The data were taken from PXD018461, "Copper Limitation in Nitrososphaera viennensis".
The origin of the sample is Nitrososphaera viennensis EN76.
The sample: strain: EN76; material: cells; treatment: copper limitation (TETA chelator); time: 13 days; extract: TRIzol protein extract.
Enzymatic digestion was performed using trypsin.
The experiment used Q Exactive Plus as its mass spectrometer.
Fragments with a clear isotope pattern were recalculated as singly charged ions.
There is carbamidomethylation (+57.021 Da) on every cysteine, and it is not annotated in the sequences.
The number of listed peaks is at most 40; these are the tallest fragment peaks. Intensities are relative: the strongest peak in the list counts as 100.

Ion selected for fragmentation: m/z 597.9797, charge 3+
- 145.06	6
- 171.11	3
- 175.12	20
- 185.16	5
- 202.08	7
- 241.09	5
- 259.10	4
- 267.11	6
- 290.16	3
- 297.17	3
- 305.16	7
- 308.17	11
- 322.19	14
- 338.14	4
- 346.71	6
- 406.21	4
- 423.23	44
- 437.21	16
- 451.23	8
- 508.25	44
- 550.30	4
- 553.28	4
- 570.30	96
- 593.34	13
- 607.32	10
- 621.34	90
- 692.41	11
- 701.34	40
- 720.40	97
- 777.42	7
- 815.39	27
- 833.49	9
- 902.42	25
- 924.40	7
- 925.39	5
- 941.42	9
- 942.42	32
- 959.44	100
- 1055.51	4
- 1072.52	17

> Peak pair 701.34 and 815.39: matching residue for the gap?
gap=114.05; residue=asparagine (N); residue mass=114.04

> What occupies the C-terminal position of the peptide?
R, arginine.

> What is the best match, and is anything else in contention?
1. GLHEALVIGSNMFTFR (confidence 99%)

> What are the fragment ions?
- y_8+, 959.44
- b_7+, 720.40
- y_4+, 570.30
- b_6+, 621.34
- b_5+, 508.25
- y_3+, 423.23
- y_5+, 701.34
- y_8-NH3+, 942.42
- y_6+, 815.39
- y_7+, 902.42
- y_1+, 175.12
- y_9+, 1072.52
- b_4+, 437.21
- y_2+, 322.19
- a_6+, 593.34
- b_3+, 308.17
- a_7+, 692.41
- b_8+, 833.49
- y_8-H2O+, 941.42
- int(LHEA), 451.23
- int(SN), 202.08
- y_2-NH3+, 305.16
- int(HE), 267.11
- int(GS), 145.06
- int(GSN-H2O), 241.09
- y_4-NH3+, 553.28
- int(GSN), 259.10
- y_3-NH3+, 406.21
- int(HEA), 338.14
- b_2+, 171.11
- b_3-H2O+, 290.16

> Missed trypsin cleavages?
No missed cleavages.

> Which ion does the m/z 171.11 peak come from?
Ion b_2+ is the peak at m/z 171.11: the first 2 residues (GL), charge 1+.